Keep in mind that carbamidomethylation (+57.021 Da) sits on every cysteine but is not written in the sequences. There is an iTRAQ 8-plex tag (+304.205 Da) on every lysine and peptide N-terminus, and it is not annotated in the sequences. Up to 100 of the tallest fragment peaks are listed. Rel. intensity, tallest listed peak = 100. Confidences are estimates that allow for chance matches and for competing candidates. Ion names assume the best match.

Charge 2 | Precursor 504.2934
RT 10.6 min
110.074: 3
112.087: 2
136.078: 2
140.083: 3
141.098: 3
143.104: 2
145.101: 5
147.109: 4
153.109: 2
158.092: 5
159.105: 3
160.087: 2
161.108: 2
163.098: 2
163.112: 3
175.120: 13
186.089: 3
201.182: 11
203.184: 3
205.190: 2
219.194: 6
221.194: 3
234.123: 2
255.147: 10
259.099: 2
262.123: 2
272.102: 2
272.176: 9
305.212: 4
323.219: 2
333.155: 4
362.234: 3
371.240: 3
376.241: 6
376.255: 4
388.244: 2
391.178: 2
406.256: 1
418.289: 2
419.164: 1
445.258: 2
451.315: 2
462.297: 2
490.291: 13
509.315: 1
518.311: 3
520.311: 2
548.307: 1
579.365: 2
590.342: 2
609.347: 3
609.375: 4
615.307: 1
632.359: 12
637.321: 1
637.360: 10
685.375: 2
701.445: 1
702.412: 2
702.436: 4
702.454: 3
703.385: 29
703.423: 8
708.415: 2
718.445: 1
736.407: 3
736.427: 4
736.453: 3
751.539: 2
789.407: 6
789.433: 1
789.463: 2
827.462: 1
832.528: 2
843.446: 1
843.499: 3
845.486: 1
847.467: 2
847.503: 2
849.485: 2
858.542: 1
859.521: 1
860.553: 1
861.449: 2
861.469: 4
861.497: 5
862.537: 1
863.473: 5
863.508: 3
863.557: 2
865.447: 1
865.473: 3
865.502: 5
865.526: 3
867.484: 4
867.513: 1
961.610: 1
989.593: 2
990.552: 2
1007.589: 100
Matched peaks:
m/z 112.087: immonium R-NH3
m/z 158.092: y1-NH3
m/z 175.120: y1
m/z 255.147: y2-NH3
m/z 272.176: y2
m/z 305.212: tag ion
m/z 362.234: b1
m/z 371.240: y3
m/z 462.297: a3
m/z 490.291: b3
m/z 518.311: y4
m/z 637.360: b4
m/z 736.427: b5
m/z 1007.589: p
Best hit: GAGFVPR
Estimated confidence: fairly high, 95%
Alternatives: nothing close
Elemental formula: C39[13C]7H74N13[15N]O11
Calculated mass: 1006.5867 Da
Precursor mass error: -14.3 ppm
Share of listed intensity explained: 41%
Bond coverage: 5 of 6
Neutral mass: 1006.572 Da
Peptide ends: one end was not made by the enzyme
Order taken from the database: A2-G3

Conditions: The biological material was derived from Arachis hypogaea. Conditions of this sample: run type: fraction series; material: shell; extract: high-pH reversed-phase peptide fraction; itraq channels: mixed treatment conditions. Digestion was done with trypsin. Instrument: TripleTOF 5600.